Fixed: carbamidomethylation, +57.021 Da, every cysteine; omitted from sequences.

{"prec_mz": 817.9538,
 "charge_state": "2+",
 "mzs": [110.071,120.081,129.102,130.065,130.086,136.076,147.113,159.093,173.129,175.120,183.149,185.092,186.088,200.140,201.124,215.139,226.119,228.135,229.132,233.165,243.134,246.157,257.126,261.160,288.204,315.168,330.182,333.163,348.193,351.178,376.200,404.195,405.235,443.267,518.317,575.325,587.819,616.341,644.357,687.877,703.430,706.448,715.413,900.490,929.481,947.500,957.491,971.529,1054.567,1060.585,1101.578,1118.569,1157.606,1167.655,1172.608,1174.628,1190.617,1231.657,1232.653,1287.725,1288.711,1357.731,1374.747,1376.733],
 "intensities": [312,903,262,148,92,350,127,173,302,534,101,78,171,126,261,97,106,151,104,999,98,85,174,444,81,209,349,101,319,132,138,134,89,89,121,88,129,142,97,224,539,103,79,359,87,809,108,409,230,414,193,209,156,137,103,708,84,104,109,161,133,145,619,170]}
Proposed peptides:
1) FISLNIEDGKLMVR - 99%
Precursor mass error: +4.2 ppm; Bonds covered: 8 of 13; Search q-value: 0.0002; Protein's organism: Homo sapiens; Measured neutral mass: 1633.893 Da; Order not fixed by the main ion series: F1-I2, E7-D8, G9-K10, L11-V13
Peak annotations:
  175.120 y1
  518.317 y4
  703.430 y6
  947.500 y8
  1060.585 y9
  1174.628 y10
  587.819 y10++
  644.357 y11++
  1374.747 y12
  687.877 y12++
  261.160 b2
  348.193 b3
  575.325 b5
  1157.606 y10-NH3
  1357.731 y12-NH3
  330.182 b3-H2O
  443.267 b4-H2O
  233.165 a2
  173.129 int. IS-CO
  200.140 int. LN-CO
  201.124 int. IS
  215.139 int. IE-CO
  228.135 int. LN
  243.134 int. IE
  315.168 int. SLN
  120.081 imm(F)

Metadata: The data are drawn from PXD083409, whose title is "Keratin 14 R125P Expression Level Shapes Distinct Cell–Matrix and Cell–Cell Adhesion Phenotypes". Sample species: Homo sapiens. Conditions of this sample: material: integrin adhesion complexes from keratinocytes; time: 72 h culture; extract: DTBP-crosslinked integrin adhesion complex isolation, in-gel trypsin digestion. The enzyme used for digestion was trypsin. Data were collected on Q Exactive HF.